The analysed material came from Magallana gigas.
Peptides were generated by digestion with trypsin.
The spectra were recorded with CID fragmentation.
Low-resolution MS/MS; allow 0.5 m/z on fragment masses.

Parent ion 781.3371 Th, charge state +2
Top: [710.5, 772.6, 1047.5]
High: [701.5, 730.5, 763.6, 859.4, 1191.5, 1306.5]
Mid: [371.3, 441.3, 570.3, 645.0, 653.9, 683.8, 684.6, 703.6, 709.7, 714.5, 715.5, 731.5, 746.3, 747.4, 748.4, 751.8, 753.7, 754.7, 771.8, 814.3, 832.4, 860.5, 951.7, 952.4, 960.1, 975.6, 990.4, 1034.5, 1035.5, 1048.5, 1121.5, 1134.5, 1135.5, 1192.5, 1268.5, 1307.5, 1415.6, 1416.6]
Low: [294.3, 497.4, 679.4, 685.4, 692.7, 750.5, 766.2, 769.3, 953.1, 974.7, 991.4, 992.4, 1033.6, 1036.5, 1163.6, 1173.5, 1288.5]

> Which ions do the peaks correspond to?
294.3 (y2 +FK) | 441.3 (y3 +F) | 570.3 (y4 +E) | 730.5 (y5 +C(+57.02)) | 859.4 (y6 +E) | 990.4 (y7 +M) | 1047.5 (y8 +G) | 1134.5 (y9 +S) | 1191.5 (y10 +G) | 1306.5 (y11 +D) | 653.9 (y11^2) | 710.5 (y12^2 +I) | 371.3 (b4) | 832.4 (b9) | 992.4 (b10 +C(+57.02)) | 1121.5 (b11 +E) | 1268.5 (b12 +F) | 1415.6 (b13 +F) | 1173.5 (y10-H2O) | 1288.5 (y11-H2O) | 701.5 (y12-H2O^2) | 497.4 (b6-H2O) | 814.3 (b9-H2O) | 772.6 (precursor-H2O^2) | 731.5 (y5+i) | 860.5 (y6+i) | 991.4 (y7+i) | 1048.5 (y8+i) | 1135.5 (y9+i) | 1192.5 (y10+i) | 1307.5 (y11+i)

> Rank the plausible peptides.
#1 AAIDGSGMEC(+57.02)EFFK [0.99]

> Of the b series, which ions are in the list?
b4, b9, b10, b11, b12 and b13.

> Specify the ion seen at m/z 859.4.
The ion observed at m/z 859.4 is y6. It represents the last 6 residues (ECEFFK), charge 1+.